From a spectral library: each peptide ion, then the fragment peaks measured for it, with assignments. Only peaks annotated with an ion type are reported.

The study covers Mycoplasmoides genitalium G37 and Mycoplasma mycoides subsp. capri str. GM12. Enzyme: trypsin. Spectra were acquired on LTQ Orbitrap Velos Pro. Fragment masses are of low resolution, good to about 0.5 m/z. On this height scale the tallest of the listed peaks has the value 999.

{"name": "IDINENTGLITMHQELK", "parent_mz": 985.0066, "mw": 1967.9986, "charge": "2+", "ions": [[1693.0, 127, "b15-NH3"], [1386.0, 138, "y12 iso1"], [1385.0, 384, "y12"], [1270.9, 308, "y11"], [1170.0, 457, "y10"], [999.7, 252, "y8"], [953.5, 279, "b9-NH3"], [928.7, 141, "y16 2+"], [887.7, 199, "y7 iso1"], [886.6, 706, "y7"], [871.2, 999, "y15 2+"], [840.5, 130, "b8-NH3"], [785.5, 305, "y6"], [783.6, 133, "b7-NH3"], [654.5, 175, "y5"]]}
Certainty: 0.99

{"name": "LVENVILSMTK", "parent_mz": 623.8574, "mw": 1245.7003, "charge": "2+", "ions": [[1100.9, 72, "b10"], [1034.7, 999, "y9"], [1017.8, 65, "y9-NH3"], [999.8, 53, "b9"], [981.9, 50, "b9-H2O"], [906.8, 67, "y8 iso1"], [905.8, 132, "y8"], [868.8, 67, "b8"], [791.7, 65, "y7"], [782.6, 61, "b7 iso1"], [781.7, 156, "b7"], [764.7, 125, "b7-NH3"], [693.5, 146, "y6 iso1"], [692.6, 424, "y6"], [668.7, 115, "b6"], [579.5, 230, "y5"], [567.6, 57, "y10 2+"], [555.4, 202, "b5"], [538.4, 91, "b5-NH3"], [518.1, 54, "y9 2+"], [467.4, 46, "y4 iso1"], [466.3, 310, "y4"], [379.3, 65, "y3"]]}
Certainty: 0.99

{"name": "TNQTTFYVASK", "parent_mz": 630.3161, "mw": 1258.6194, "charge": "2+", "ions": [[1045.9, 490, "y9 iso1"], [1044.8, 839, "y9"], [1027.9, 123, "b9 iso1"], [1026.9, 192, "b9"], [1009.8, 107, "b9-NH3"], [938.8, 180, "b8-NH3"], [917.8, 606, "y8 iso1"], [916.7, 999, "y8"], [816.7, 318, "y7 iso1"], [815.7, 697, "y7"], [715.6, 112, "y6 iso1"], [714.5, 427, "y6"], [676.5, 93, "b6-NH3"], [675.6, 93, "b6-H2O"], [621.3, 671, "precursor-H2O 2+"], [580.0, 106, "y10 2+"], [568.5, 92, "y5 iso1"], [567.5, 328, "y5"], [523.2, 190, "y9 2+"], [445.4, 154, "b4"], [428.3, 131, "b4-NH3"], [404.3, 127, "y4"], [344.1, 127, "b3"], [327.3, 113, "b3-NH3"], [305.2, 168, "y3"], [216.1, 129, "b2"]]}
Certainty: 0.99